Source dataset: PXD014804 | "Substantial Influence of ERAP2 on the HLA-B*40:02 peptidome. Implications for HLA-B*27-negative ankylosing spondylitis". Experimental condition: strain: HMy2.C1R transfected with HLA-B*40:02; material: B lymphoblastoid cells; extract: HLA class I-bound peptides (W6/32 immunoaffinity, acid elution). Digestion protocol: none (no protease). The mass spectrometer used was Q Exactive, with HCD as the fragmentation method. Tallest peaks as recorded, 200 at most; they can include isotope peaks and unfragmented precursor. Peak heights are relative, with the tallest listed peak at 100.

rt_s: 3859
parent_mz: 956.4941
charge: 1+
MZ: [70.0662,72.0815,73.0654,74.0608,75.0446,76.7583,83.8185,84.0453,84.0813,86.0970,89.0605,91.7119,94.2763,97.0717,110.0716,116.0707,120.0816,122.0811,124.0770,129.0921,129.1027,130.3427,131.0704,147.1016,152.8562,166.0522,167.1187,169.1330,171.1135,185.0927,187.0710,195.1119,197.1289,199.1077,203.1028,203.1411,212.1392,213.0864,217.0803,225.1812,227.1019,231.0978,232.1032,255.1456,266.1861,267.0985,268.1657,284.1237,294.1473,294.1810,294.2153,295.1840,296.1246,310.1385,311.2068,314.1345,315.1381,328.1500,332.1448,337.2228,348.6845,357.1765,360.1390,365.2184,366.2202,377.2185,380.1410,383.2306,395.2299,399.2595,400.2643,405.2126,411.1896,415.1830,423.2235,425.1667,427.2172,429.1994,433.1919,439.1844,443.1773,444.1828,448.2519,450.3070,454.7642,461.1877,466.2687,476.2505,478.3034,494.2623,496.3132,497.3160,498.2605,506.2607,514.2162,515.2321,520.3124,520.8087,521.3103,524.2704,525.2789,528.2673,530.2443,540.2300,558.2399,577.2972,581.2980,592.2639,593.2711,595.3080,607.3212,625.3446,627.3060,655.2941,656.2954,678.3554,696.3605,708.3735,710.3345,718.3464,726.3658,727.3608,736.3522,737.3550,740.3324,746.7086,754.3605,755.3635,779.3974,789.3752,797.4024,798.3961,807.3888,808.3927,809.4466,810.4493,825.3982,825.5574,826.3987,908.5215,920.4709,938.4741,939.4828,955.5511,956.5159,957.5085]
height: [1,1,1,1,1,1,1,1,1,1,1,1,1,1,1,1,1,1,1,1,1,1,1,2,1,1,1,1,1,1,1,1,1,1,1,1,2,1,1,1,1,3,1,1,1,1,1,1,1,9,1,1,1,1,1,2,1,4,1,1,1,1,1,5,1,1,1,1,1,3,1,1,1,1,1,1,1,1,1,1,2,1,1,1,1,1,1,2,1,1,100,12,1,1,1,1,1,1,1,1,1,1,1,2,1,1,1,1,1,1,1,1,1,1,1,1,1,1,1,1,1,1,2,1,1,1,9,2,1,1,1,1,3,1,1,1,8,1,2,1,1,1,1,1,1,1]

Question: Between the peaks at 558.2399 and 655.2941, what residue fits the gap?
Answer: The interval measures 97.0542 and matches proline (P), residue mass 97.0528.

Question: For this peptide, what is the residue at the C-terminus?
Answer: Leucine or isoleucine, L/I.

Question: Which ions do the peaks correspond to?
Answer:
70.0662: P immonium
72.0815: V immonium
74.0608: a1
84.0453: E-H2O immonium
86.0970: L/I immonium
167.1187: int(PP-CO)
169.1330: int(PV-CO)
171.1135: int(VA)
195.1119: int(PP)
197.1289: int(PV)
199.1077: int(EP-CO)
203.1028: a2
203.1411: y2
227.1019: int(EP)
231.0978: b2
232.1032: b2+i
268.1657: int(PVA)
294.1810: int(PPV)
295.1840: int(PPV)+i
310.1385: int(TEP-H2O)
328.1500: int(TEP)
332.1448: b3
360.1390: int(ETE)
365.2184: int(PPVA)
366.2202: int(PPVA)+i
399.2595: y4
400.2643: y4+i
423.2235: int(EPPV)
433.1919: a4
443.1773: b4-H2O
444.1828: b4-H2O+i
461.1877: b4
496.3132: y5
497.3160: y5+i
530.2443: a5
540.2300: b5-H2O
558.2399: b5
655.2941: b6
656.2954: b6+i
726.3658: a7
736.3522: b7-H2O
737.3550: b7-H2O+i
754.3605: b7
755.3635: b7+i
797.4024: a8
807.3888: b8-H2O
808.3927: b8-H2O+i
825.3982: b8
826.3987: b8+i
938.4741: precursor-H2O
939.4828: precursor-H2O+i

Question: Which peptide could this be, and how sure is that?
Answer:
#1 TETEPPVAL | firm

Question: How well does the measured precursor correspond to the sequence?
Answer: Theoretical m/z = 956.4935, thus error = +0.6 ppm.